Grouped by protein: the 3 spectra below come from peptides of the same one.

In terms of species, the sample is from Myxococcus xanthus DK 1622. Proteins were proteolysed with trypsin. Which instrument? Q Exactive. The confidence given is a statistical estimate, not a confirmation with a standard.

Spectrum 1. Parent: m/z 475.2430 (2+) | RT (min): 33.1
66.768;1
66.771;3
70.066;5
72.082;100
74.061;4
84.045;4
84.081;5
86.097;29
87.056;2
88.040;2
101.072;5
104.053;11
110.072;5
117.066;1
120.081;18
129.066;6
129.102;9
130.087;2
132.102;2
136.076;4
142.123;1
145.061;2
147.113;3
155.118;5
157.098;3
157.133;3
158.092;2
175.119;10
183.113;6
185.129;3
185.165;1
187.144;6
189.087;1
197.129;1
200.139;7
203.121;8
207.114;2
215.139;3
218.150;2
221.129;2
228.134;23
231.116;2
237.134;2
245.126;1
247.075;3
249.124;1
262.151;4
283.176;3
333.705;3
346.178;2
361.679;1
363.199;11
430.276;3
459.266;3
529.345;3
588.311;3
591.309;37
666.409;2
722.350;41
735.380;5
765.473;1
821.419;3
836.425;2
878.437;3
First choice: AGVMDITSR
Confidence: 99%
Ions assigned: 72.082: immonium V, 74.061: immonium T, 86.097: immonium L/I, 88.040: immonium D, 101.072: a2, 104.053: immonium M, 129.066: b2, 129.102: int. GV-CO, 157.098: int. GV, 158.092: y1-NH3, 175.119: y1, 189.087: int. TS, 200.139: a3, 203.121: int. VM-CO, 228.134: b3, 231.116: int. VM, 245.126: y2-NH3, 247.075: int. MD, 262.151: y2, 361.679: y6 2+, 363.199: y3, 591.309: y5, 722.350: y6, 821.419: y7, 878.437: y8
Further peaks fit a co-eluting peptide: LTFEGQVR [z=2] - 215.139: b2, 459.266: y4, 588.311: y5, 735.380: y6, 836.425: y7

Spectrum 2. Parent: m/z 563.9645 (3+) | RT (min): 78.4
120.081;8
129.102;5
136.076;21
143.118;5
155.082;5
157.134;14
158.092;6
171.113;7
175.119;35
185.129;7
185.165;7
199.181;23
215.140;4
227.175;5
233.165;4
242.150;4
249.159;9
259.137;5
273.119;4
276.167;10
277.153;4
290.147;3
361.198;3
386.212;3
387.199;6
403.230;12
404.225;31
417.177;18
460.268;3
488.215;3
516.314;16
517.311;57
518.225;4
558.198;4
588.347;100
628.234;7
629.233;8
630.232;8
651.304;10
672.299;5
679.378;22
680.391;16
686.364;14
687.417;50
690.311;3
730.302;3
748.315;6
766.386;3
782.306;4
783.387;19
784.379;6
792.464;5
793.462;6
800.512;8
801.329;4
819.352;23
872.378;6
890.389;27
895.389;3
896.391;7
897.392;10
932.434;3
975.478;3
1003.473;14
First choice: APGFDTTEALVALQTR
Confidence: 99%
Ions assigned: 120.081: immonium F, 143.118: int. VA-CO, 155.082: int. PG, 157.134: int. AL-CO, 158.092: y1-NH3, 171.113: int. VA, 175.119: y1, 185.129: int. AL, 242.150: int. LQ, 276.167: y2, 386.212: y3-H2O, 387.199: y3-NH3, 404.225: y3, 417.177: int. PGFD, 488.215: b5, 517.311: y4, 518.225: int. PGFDT, 588.347: y5, 672.299: b7-H2O, 687.417: y6, 690.311: b7, 819.352: b8, 872.378: b9-H2O, 890.389: b9, 975.478: a10, 1003.473: b10

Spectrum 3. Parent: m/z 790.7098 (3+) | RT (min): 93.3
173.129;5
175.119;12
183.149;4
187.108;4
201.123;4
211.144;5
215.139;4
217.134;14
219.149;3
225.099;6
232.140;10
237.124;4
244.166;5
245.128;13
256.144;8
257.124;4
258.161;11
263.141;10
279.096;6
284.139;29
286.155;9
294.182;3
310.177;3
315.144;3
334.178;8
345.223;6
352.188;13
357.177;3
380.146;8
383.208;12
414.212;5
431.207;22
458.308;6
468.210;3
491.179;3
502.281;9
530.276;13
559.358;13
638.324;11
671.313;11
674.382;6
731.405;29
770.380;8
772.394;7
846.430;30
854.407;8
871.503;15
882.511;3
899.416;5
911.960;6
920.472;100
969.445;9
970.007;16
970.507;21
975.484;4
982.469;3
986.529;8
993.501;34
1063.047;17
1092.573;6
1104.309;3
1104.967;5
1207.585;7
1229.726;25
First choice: VWQQEVETYDVFDGDTLLGR
Confidence: 99%
Ions assigned: 175.119: y1, 232.140: y2, 258.161: a2, 286.155: b2, 345.223: y3, 357.177: int. QEV, 380.146: int. TYD, 414.212: b3, 458.308: y4, 559.358: y5, 671.313: b5, 674.382: y6, 731.405: y7, 770.380: b6, 846.430: y8, 899.416: b7, 975.484: y9-H2O, 982.469: b8-H2O, 993.501: y9, 1092.573: y10, 1207.585: y11

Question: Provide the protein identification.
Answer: Peptidase, M3 (Thimet oligopeptidase) family (MXAN_7104, Q1CWK6).

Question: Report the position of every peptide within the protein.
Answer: AGVMDITSR (341-349), VWQQEVETYDVFDGDTLLGR (363-382), APGFDTTEALVALQTR (533-548).

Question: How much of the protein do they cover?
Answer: A total of 45 of 644 residues (7%).